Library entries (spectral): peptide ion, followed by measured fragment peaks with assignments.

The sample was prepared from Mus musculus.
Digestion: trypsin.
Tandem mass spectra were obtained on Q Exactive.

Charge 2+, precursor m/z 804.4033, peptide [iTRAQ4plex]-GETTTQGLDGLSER
101.071	5	immonium Q
102.055	4	immonium E
110.071	4	?
112.087	8	immonium R-NH3
113.071	3	?
113.108	2	?
129.066	3	?
136.076	3	?
143.118	7	?
145.109	17	intact tag
158.092	13	y1-NH3+
159.076	3	?
171.113	5	?
174.136	11	a1+
175.119	35	y1+
185.092	7	?
187.072	3	?
189.087	5	?
201.124	3	?
213.087	3	?
217.082	9	?
225.638	10	?
225.646	11	?
225.655	5	?
226.118	4	?
229.119	2	?
229.208	79	?
233.222	100	?
252.098	3	?
258.145	4	int(GLS)
269.124	7	?
270.108	3	?
282.145	3	?
286.140	4	int(GLD)
291.214	9	?
303.178	17	a2+
304.161	2	y2+
331.173	14	b2+
343.162	3	int(GLDG)
374.167	6	y3-NH3+
388.195	3	?
391.192	3	y3+
403.251	16	?
404.226	4	a3+
414.210	7	b3-H2O+
430.242	3	?
432.222	3	b3+
454.193	3	?
459.220	5	?
471.230	3	?
489.241	2	?
497.248	5	?
515.257	5	b4-H2O+
533.269	3	b4+
561.299	28	y5+
572.280	3	?
573.263	7	?
598.295	3	?
711.303	3	?
846.431	3	y8+
1174.350	3	?
1314.123	3	?
1323.462	2	?
1606.443	3	?
Estimated confidence: 99%

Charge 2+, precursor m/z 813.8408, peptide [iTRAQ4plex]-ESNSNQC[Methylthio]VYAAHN
101.071	6	immonium Q
110.072	100	immonium H
122.010	4	?
123.081	9	?
126.055	15	?
127.039	7	?
136.076	18	immonium Y
138.055	25	?
145.110	23	intact tag
154.047	5	?
156.077	6	?
158.092	7	?
168.066	6	?
175.119	18	?
181.109	6	?
192.076	4	?
202.082	4	?
204.087	8	?
209.103	15	?
211.181	4	?
229.208	75	?
233.222	79	?
243.109	5	?
246.156	5	a1+
252.109	6	y2-H2O+
253.093	12	y2-NH3+
270.120	16	y2+
274.151	13	b1+
278.422	4	?
284.415	4	?
291.215	11	?
293.112	4	?
302.867	5	?
306.119	5	?
308.985	4	?
330.141	5	int(SNQ)
354.007	7	?
382.040	4	?
420.150	4	?
435.201	4	?
457.219	4	b3-H2O+
474.824	4	?
475.229	7	b3+
495.590	4	?
497.164	4	?
534.261	4	?
544.248	6	b4-H2O+
610.901	4	?
648.308	4	a5+
676.302	18	b5+
693.327	5	?
722.774	4	?
722.820	8	?
804.360	11	b6+
889.540	5	?
953.350	5	b7+
1014.440	5	?
1079.637	6	?
1087.870	5	?
1230.666	6	?
1437.429	5	?
1492.399	6	?
1564.977	6	?
1604.874	6	?
Estimated confidence: 99%